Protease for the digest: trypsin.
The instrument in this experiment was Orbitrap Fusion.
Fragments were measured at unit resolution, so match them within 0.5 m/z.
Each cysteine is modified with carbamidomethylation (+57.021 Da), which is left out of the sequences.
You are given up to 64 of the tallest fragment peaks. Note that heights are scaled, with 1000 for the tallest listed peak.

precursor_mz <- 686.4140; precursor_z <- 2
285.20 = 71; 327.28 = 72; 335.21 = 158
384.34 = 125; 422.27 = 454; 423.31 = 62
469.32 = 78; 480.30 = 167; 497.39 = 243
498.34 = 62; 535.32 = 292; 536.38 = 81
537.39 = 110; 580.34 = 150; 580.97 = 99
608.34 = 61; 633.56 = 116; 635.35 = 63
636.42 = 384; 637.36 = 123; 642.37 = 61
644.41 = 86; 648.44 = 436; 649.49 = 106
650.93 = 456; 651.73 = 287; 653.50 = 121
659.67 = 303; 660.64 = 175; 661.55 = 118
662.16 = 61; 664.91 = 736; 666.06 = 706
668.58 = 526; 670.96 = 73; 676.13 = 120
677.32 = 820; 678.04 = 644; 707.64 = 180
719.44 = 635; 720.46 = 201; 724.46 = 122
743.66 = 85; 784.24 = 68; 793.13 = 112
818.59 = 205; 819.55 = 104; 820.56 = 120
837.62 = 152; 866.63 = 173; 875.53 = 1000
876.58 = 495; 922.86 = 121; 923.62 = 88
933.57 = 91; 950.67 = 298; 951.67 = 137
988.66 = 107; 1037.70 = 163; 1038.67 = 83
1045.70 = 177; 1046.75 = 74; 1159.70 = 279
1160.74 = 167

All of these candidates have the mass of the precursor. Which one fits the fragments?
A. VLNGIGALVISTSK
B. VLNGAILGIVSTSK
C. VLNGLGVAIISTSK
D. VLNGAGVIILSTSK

Best fit: C

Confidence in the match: 99%
Fragment assignments:
335.21  y3+
422.27  y4+
535.32  y5+
648.44  y6+
719.44  y7+
818.59  y8+
875.53  y9+
988.66  y10+
1045.70  y11+
1159.70  y12+
580.34  y12++
327.28  b3+
384.34  b4+
497.39  b5+
653.50  b7+
724.46  b8+
837.62  b9+
950.67  b10+
1037.70  b11+
480.30  b5-NH3+
537.39  b6-NH3+
635.35  b7-H2O+
820.56  b9-NH3+
933.57  b10-NH3+
469.32  a5+
677.32  precursor-H2O++
423.31  y4+ isotope
498.34  b5+ isotope
649.49  y6+ isotope
720.46  y7+ isotope
876.58  y9+ isotope
951.67  b10+ isotope
1038.67  b11+ isotope
1046.75  y11+ isotope
1160.74  y12+ isotope